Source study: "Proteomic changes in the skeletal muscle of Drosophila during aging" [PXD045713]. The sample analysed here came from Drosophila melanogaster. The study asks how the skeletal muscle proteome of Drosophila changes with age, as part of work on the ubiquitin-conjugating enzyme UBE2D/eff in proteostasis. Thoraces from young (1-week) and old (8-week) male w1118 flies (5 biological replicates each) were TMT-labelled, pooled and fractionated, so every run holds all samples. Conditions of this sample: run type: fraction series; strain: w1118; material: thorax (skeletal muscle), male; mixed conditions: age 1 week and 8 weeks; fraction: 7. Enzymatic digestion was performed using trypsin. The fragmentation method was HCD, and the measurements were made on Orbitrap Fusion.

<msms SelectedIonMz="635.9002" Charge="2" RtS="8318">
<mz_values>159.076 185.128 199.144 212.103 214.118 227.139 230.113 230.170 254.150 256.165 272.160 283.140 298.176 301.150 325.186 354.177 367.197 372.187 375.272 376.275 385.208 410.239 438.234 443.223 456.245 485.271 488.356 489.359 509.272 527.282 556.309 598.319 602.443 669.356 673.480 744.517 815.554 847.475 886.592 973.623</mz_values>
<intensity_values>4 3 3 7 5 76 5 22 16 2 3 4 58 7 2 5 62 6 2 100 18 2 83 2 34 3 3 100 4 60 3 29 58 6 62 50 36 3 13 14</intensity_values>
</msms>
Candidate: [Acetyl]-ALASAAAALLK[TMT6plex]
Conf.: 99%
Could also be: none in contention
Mods: acetylation on the N-terminus and a TMT 6/10/11-plex tag on K11 | Chemical formula: C55[13C]4H104N13[15N]O16 | Bonds covered: 9 of 10 | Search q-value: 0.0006 | Neutral mass: 1269.786 Da
What each peak is: 376.28 -> y_1 | 489.36 -> y_2 | 602.44 -> y_3 | 673.48 -> y_4 | 744.52 -> y_5 | 815.55 -> y_6 | 886.59 -> y_7 | 973.62 -> y_8 | 227.14 -> b_2 | 298.18 -> b_3 | 385.21 -> b_4 | 456.25 -> b_5 | 527.28 -> b_6 | 598.32 -> b_7 | 669.36 -> b_8 | 367.20 -> b_4-H2O | 438.23 -> b_5-H2O | 509.27 -> b_6-H2O | 199.14 -> a_2 | 159.08 -> int AS | 185.13 -> int LA | 212.10 -> int ASA-H2O | 214.12 -> int AAA | 230.11 -> int ASA | 254.15 -> int LAS-H2O | 256.17 -> int AAL | 272.16 -> int LAS | 301.15 -> int ASAA | 230.17 -> whole tag